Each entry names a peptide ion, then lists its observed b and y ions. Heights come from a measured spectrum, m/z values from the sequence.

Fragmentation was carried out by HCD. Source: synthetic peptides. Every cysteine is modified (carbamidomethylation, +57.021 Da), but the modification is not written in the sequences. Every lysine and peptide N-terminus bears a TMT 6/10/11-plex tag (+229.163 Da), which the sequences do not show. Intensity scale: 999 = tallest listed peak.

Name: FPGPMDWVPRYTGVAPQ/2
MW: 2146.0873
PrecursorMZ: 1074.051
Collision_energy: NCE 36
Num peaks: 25
147.076 140 y1
244.129 589 y2
315.166 90 y3
377.239 999 b1
474.291 50 b2
531.313 120 b3
628.366 10 b4
706.871 20 b10^2
759.406 20 b5
867.437 30 b13^2
874.433 260 b6
885.935 30 y16^2
916.971 50 b14^2
952.490 60 b15^2
988.521 230 y9
1001.016 10 b16^2
1060.512 70 b7
1087.589 70 y10
1159.581 130 b8
1256.634 40 b9
1273.669 440 y11
1388.696 50 y12
1616.789 30 y14
1673.810 40 y15
1770.863 210 y16

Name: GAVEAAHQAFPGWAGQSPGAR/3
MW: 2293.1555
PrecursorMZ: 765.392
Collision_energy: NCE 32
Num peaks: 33
120.081 10 imm(F)
175.119 40 y1
358.229 10 b2
400.230 50 y4
433.240 280 b7^2
457.297 20 b3
487.262 40 y5
497.269 859 b8^2
532.788 979 b9^2
542.270 110 y11^2
586.340 80 b4
606.322 270 b10^2
615.804 30 y12^2
657.377 150 b5
672.342 110 y7
683.359 30 b12^2
728.414 500 b6
743.379 140 y8
783.882 30 y15^2
811.917 20 b14^2
854.919 10 y17^2
865.473 120 b7
904.458 20 b16^2
929.459 50 y9
986.480 120 y10
993.531 30 b8
1060.529 10 b20^2
1064.569 30 b9
1083.533 999 y11
1211.637 40 b10
1230.601 210 y12
1301.639 220 y13
1429.697 60 y14

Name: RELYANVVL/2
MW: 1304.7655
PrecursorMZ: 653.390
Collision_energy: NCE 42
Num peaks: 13
132.102 30 y1
231.170 60 y2
386.271 40 b1
396.234 90 b4^2
431.753 190 b5^2
488.774 999 b6^2
515.314 30 b2
538.309 70 b7^2
628.398 20 b3
791.461 30 b4
862.498 60 b5
976.541 270 b6
1075.610 20 b7

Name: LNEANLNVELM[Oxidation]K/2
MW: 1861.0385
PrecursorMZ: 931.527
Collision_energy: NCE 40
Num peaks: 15
343.254 719 b1
376.276 689 y1
457.297 629 b2
523.311 50 y2
586.340 989 b3
636.395 40 y3
657.377 569 b4
765.438 30 y4
771.420 999 b5
864.506 50 y5
884.504 400 b6
998.547 609 b7
1097.615 220 b8
1226.658 240 b9
1339.742 50 b10

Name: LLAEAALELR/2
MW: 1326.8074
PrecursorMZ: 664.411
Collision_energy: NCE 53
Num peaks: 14
175.119 999 y1
288.203 659 y2
343.254 829 b1
417.246 30 y3
456.338 529 b2
527.375 410 b3
530.330 30 y4
601.367 30 y5
656.418 809 b4
672.404 100 y6
727.455 460 b5
798.492 160 b6
872.484 30 y8
985.568 20 y9

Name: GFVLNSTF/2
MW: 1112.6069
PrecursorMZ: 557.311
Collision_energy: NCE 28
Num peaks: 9
166.086 360 y1
267.134 350 y2
354.166 40 y3
434.260 120 b2
533.328 879 b3
646.413 999 b4
760.456 689 b5
847.488 430 b6
948.535 190 b7

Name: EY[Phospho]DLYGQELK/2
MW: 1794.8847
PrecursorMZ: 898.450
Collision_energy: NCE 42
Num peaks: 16
359.213 490 b1
376.276 689 y1
489.360 370 y2
602.242 140 b2
618.402 160 y3
717.269 999 b3
746.461 50 y4
803.482 210 y5
830.353 250 b4
993.417 120 b5
1050.438 80 b6
1079.630 70 y7
1178.497 50 b7
1194.657 20 y8
1307.539 40 b8
1420.624 10 b9

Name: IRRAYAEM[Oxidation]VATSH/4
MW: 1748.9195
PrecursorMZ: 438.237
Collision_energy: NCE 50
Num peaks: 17
156.077 999 y1
219.157 60 b3^3
242.836 30 b4^3
243.109 270 y2
250.181 20 b2^2
297.190 40 b5^3
320.870 30 b6^3
328.232 50 b3^2
343.254 60 b1
344.156 70 y3
363.750 40 b4^2
363.884 90 b7^3
415.194 50 y4
445.282 120 b5^2
480.801 80 b6^2
499.355 20 b2
545.322 180 b7^2

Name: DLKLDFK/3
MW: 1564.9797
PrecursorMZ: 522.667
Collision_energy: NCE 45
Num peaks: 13
345.197 659 b1
376.276 260 y1
408.273 130 b3^2
458.281 170 b2
464.815 40 b4^2
522.329 689 b5^2
523.344 999 y2
554.860 50 y5^2
595.863 30 b6^2
611.402 170 y6^2
638.371 190 y3
751.455 140 y4
1043.650 20 b5

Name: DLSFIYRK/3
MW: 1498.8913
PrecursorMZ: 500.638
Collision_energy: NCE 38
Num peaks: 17
266.692 40 y2^2
345.197 420 b1
348.224 70 y3^2
376.276 799 y1
404.766 60 y4^2
458.281 220 b2
478.300 60 y5^2
521.816 130 y6^2
532.377 20 y2
545.313 819 b3
562.819 190 b7^2
578.358 889 y7^2
692.382 999 b4
695.440 50 y3
805.466 330 b5
968.529 50 b6
1042.625 20 y6